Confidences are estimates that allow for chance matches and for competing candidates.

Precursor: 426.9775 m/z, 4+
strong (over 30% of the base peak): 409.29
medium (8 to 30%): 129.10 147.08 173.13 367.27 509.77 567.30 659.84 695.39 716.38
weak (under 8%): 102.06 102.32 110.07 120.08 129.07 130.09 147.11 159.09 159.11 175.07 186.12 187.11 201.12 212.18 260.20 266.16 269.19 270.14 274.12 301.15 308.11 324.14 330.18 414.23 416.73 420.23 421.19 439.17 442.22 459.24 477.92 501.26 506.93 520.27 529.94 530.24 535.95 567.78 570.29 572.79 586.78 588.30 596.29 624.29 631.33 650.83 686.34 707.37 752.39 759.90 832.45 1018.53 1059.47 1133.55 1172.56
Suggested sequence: VSSLGKDWHKFC[Carbamidomethyl]LK
Confidence in the match: very strong, 99%
Mods: carbamidomethylation on C12
Formula: C78H121N21O20S
Monoisotopic mass: 1703.8817 Da
Precursor error: -0.5 ppm
Share of listed intensity explained: 46%
Bond coverage: 13 of 13
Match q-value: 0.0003
Source protein: Cysteine-rich protein 2 (CRIP2, P52943)
Order not fixed by the main ion series: none
Fragment ions:
y1 147.11
y2 260.20
y3 420.23
y4 567.30
y5 695.39
y6 832.45
y6 2+ 416.73
y7 1018.53
y7 2+ 509.77
y8 1133.55
y9 2+ 631.33
y10 2+ 659.84
y11 2+ 716.38
y11 3+ 477.92
y12 2+ 759.90
y12 3+ 506.93
y13 3+ 535.95
b2 187.11
b13 3+ 520.27
y1-H2O 129.10
y1-NH3 130.09
y7-NH3 2+ 501.26
y10-H2O 2+ 650.83
y11-H2O 2+ 707.37
a2 159.11
int GKD 301.15
int LGKD 414.23
int FC[Carbamidomethyl]L 421.19
int DWH 439.17
Imm-H 110.07
Imm-F 120.08
Imm-W 159.09

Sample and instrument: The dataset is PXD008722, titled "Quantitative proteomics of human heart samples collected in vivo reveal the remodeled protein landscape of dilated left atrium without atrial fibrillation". Sample organism: Homo sapiens. Experimental condition: material: right atrium biopsy; clinical group: mitral valve regurgitation; fraction: 6. The proteins were cleaved with trypsin. Instrument = Q Exactive; fragmentation = HCD.